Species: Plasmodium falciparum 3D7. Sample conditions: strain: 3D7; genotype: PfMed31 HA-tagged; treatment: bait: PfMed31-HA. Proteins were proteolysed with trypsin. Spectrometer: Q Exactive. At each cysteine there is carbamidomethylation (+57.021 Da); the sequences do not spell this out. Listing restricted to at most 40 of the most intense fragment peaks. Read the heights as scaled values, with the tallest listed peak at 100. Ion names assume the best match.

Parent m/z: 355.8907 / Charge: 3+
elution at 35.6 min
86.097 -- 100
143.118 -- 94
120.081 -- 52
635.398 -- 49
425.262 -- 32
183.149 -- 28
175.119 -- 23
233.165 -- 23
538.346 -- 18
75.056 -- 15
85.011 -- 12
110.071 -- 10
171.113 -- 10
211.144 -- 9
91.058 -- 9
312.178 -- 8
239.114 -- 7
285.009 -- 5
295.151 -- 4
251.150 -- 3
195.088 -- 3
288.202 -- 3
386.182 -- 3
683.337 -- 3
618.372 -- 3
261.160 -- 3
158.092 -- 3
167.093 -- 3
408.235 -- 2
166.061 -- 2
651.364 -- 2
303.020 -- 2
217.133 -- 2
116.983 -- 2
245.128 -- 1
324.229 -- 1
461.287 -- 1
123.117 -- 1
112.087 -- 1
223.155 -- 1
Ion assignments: y1 at 175.119, y2 at 312.178, y3 at 425.262, y4 at 538.346, y5 at 635.398, b2 at 171.113, y1-17 at 158.092, y2-17 at 295.151, y3-17 at 408.235, y5-17 at 618.372, a2 at 143.118, int PI-28 at 183.149, int PI at 211.144, int FP-28 at 217.133, int LH-28 at 223.155, int LF-28 at 233.165, int FP at 245.128, int LH at 251.150, int LF at 261.160, int PIL at 324.229, int PILH at 461.287, Imm-L/I at 86.097, Imm-H at 110.071, Imm-R-17 at 112.087, Imm-F at 120.081
Proposed sequence: GILFPILHR
Match probability: 99%
Explained intensity: 87%
Cleavages seen: 6 of 8
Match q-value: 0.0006
From protein: Essential nuclear protein 1, putative (PF3D7_1109400, Q8IIR2)
Organism: Plasmodium falciparum
Precursor neutral mass: 1064.650 Da